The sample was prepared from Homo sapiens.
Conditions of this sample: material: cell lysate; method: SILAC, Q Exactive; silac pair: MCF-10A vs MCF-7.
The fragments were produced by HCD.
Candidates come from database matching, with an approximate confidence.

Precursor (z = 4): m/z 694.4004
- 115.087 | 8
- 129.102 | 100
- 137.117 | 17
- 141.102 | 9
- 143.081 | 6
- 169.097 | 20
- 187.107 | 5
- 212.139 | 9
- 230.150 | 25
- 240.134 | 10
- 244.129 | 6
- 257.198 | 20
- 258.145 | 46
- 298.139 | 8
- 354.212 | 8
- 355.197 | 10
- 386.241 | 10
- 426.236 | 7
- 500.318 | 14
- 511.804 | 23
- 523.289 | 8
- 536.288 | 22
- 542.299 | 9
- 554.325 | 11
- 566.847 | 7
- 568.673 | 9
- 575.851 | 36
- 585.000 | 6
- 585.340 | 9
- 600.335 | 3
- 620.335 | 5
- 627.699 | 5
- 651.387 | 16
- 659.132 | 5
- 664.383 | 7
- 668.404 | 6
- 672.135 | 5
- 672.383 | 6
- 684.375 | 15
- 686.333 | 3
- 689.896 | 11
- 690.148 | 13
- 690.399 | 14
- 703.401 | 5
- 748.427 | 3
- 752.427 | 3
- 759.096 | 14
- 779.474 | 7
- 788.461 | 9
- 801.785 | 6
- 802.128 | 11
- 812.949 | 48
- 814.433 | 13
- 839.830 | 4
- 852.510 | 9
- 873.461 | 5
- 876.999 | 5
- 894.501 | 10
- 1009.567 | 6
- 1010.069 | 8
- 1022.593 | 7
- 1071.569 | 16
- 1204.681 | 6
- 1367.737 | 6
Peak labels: y3 +PAA 258.145, y4 +K 386.241, y8 873.461, y10 +PT 1071.569, y10²⁺ 536.288, y11²⁺ +K 600.335, y12²⁺ +K 664.383, y15²⁺ +PAE 812.949, y15³⁺ 542.299, y16²⁺ +K 876.999, y16³⁺ 585.000, y17³⁺ +K 627.699, y21³⁺ 759.096, y22³⁺ +K 801.785, b2 +AA 143.081, b3 +T 244.129, b5 +KK 500.318, b7 +PA 668.404, b9 +PE 894.501, b10 +K 1022.593, b10²⁺ 511.804, b11²⁺ +K 575.851, b15²⁺ 788.461, b16²⁺ +K 852.510, b16³⁺ 568.673, y3-H2O 240.134, b4-H2O 354.212, b4-NH3 355.197, b7-NH3 651.387, b8-NH3 748.427, b11-H2O²⁺ 566.847, a2 115.087, parent-H2O⁴⁺ 689.896, parent-NH3⁴⁺ 690.148, internal PA-CO 141.102, internal PA 169.097, internal TK-H2O 212.139, internal TK 230.150, internal KK 257.198, internal APE 298.139, internal APEK 426.236, internal PAPEK 523.289, internal PAEKK 554.325, internal PTTEEK 686.333, y16³⁺+i 585.340, parent-NH3⁴⁺+i 690.399
Putative peptide: AATKKPAPEKKPAEKKPTTEEKKPAA - confident
Molecular formula: C123H212N34O38 | Intensity explained: 72% | Protein: Large ribosomal subunit protein uL4 (RPL4, P36578) | Residues: 402-427 | Species: Homo sapiens | Measured neutral mass: 2773.572 Da